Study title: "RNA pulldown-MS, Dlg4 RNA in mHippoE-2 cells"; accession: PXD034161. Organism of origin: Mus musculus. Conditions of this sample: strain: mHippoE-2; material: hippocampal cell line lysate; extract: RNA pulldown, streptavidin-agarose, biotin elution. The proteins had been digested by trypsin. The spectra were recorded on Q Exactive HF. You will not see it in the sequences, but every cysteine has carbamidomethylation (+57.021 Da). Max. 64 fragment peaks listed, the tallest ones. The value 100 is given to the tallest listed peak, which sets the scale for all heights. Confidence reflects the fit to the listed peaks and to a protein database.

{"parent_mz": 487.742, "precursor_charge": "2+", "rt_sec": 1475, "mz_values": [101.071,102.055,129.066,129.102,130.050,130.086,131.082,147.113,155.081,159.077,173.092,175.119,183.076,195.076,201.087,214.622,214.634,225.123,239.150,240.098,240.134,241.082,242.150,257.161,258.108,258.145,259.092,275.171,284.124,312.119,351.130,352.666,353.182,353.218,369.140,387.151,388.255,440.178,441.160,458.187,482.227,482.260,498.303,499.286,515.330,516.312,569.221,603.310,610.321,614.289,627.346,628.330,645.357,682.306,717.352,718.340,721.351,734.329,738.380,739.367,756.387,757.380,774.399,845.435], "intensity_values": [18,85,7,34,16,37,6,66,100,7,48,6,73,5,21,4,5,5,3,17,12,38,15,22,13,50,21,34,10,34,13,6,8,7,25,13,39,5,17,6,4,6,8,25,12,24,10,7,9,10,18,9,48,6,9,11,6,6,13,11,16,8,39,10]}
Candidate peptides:
* EAEEQLQK (0.99)
Chemical formula: C40H67N11O17
Monoisotopic mass: 973.4716 Da
Matched intensity: 74%
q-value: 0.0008
Source protein: Plectin (Plec, Q9QXS1)
Protein positions: 878-885
Order taken from the database: none
Peaks accounted for:
147.113 → y1
275.171 → y2
388.255 → y3
516.312 → y4
645.357 → y5
774.399 → y6
845.435 → y7
201.087 → b2
129.102 → y1-H2O
130.086 → y1-NH3
257.161 → y2-H2O
258.145 → y2-NH3
498.303 → y4-H2O
499.286 → y4-NH3
627.346 → y5-H2O
628.330 → y5-NH3
756.387 → y6-H2O
757.380 → y6-NH3
183.076 → b2-H2O
312.119 → b3-H2O
441.160 → b4-H2O
569.221 → b5-H2O
682.306 → b6-H2O
102.055 → a1
173.092 → a2
240.098 → internal-EQ-H2O
241.082 → internal-EE-H2O
242.150 → internal-QL
258.108 → internal-EQ
259.092 → internal-EE
369.140 → internal-EEQ-H2O
387.151 → internal-EEQ
458.187 → internal-AEEQ
101.071 → imm Q